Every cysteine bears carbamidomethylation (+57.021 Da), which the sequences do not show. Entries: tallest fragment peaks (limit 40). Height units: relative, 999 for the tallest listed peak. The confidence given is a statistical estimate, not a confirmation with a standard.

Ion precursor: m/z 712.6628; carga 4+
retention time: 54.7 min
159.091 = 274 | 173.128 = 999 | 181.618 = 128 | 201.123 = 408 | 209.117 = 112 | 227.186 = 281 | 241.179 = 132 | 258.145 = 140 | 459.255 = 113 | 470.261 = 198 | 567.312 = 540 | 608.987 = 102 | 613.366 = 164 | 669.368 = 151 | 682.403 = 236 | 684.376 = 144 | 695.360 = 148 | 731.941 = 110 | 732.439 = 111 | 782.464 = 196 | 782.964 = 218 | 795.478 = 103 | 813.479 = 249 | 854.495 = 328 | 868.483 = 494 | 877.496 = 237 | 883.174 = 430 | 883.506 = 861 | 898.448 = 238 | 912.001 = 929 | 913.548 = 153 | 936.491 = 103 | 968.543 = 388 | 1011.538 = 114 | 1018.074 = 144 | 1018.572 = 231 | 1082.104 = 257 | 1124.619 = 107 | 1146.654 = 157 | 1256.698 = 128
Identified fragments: y4 (470.261), y5 (567.312), y7 (695.360), y13^2+ (682.403), y14^2+ (731.941), y15^2+ (782.464), y17^2+ (868.483), y18^2+ (912.001), y19^2+ (968.543), y20^2+ (1018.074), y21^2+ (1082.104), y26^3+ (883.174), b2 (201.123), b8 (813.479), y2-H2O (258.145), b8-H2O (795.478), b14-H2O^2+ (684.376), a2 (173.128), y14^2+ isotope (732.439), y15^2+ isotope (782.964), y26^3+ isotope (883.506), y20^2+ isotope (1018.572)
Leading candidate: SLSGIVKQVLSGDTVVIRATKGAPPPEK (0.90)
Mods: none | Monoisotopic mass: 2846.6229 Da | Bond coverage: 12 of 27 | Species: Drosophila melanogaster | Measured neutral mass: 2846.622 Da | Order not fixed by the main ion series: S1-L2, S3-K7, G12-D13, V16-K21, G22-A23, P25-K28

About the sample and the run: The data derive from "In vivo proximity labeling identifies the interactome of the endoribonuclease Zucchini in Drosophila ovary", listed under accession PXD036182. Taxonomy: Drosophila melanogaster. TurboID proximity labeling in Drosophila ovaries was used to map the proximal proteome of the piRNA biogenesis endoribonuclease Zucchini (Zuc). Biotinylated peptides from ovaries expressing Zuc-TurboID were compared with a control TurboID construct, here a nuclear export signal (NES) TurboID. Sample details: material: ovary; extract: streptavidin-enriched biotinylated peptides. Proteolytic enzyme: trypsin. Recorded with HCD fragmentation (instrument: Orbitrap Eclipse).